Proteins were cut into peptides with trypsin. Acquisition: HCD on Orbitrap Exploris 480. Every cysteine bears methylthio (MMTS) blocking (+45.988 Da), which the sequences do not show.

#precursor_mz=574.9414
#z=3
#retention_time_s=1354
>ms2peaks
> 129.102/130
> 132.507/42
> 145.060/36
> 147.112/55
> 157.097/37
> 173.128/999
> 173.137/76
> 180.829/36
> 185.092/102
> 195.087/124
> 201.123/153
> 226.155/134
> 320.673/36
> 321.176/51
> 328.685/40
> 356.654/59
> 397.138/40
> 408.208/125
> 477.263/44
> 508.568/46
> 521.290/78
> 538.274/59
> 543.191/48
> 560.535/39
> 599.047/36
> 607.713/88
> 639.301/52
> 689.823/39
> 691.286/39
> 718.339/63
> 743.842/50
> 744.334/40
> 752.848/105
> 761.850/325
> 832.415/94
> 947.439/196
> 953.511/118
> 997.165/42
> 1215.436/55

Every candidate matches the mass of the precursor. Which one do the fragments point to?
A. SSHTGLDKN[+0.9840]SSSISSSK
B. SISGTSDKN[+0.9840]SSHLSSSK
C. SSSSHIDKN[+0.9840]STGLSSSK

Candidate B: SISGTSDKN[+0.9840]SSHLSSSK. Matched b and y fragment ions: 4 for A, 12 for B and 4 for C.

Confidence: almost certain, 99%
Ion assignments: [(129.10, "y1-H2O"), (145.06, "internal SG"), (147.11, "y1"), (173.13, "a2"), (201.12, "b2"), (320.67, "y6-H2O^2"), (321.18, "y3"), (408.21, "y4"), (521.29, "y5"), (538.27, "y10^2"), (639.30, "y12^2"), (689.82, "y13^2"), (718.34, "y14^2"), (752.85, "y15-H2O^2"), (761.85, "y15^2"), (832.42, "y8"), (947.44, "y9")]